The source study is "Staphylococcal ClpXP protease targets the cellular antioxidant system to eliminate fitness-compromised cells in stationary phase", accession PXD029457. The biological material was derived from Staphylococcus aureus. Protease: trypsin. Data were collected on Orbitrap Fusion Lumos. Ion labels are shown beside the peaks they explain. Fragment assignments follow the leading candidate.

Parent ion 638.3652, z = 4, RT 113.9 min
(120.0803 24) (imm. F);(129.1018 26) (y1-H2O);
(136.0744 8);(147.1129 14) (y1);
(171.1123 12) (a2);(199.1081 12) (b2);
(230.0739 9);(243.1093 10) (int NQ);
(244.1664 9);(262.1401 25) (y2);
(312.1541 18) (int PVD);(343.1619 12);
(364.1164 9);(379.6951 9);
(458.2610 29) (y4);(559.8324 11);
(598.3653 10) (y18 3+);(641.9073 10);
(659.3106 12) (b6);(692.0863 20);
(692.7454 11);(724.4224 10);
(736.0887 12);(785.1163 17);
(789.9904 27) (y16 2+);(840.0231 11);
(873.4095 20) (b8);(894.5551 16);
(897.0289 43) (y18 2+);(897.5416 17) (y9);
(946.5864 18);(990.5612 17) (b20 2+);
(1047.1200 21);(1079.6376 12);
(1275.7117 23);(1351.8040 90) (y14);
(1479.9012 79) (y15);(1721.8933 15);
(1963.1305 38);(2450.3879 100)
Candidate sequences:
  TPFNQAVDVVKAGARVVAVGLPVDK (99%)
Modifications: none; Protein match: Alcohol dehydrogenase (adh, Q99W07); Protein positions: 242-266; Species: Staphylococcus aureus; Residues the ladder does not order: T1-P2, F3-A6, A12-V16, V17-G20, P22-V23